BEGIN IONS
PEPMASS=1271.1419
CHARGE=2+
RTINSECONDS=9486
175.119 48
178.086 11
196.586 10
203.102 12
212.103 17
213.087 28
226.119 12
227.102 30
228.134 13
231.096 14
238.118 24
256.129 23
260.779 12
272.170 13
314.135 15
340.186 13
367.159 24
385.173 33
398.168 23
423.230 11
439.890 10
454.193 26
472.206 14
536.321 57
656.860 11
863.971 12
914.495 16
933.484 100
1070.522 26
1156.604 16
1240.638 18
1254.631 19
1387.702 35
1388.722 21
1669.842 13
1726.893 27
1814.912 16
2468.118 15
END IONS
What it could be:
- ETLPGTESPEIFGLHPNADITFR	probable, 90%
Modifications: none
Theoretical neutral mass: 2540.2547 Da
Mass error: +5.7 ppm
Intensity explained: 66%
Bond coverage: 9 of 22
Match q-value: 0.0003
Order not fixed by the main ion series: E1-T2, L3-S8, P9-I11, G13-L14, P16-D19, T21-F22
Fragment matches: y1 = 175.119; a2 = 203.102; int. PN = 212.103; b2-H2O = 213.087; int. PE = 227.102; b2 = 231.096; int. PGT-H2O = 238.118; int. PGT = 256.129; int. ESP = 314.135; int. PEI = 340.186; int. PGTE = 385.173; int. PNAD = 398.168; y3 = 423.230; y4 = 536.321; y8 = 933.484; y9 = 1070.522; y11 = 1240.638; y12 = 1387.702; y15 = 1726.893

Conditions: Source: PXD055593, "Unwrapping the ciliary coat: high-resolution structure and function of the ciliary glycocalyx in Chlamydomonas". Species sampled: Chlamydomonas reinhardtii. Digestion: trypsin. Spectra from Q Exactive HF, fragmentation method HCD.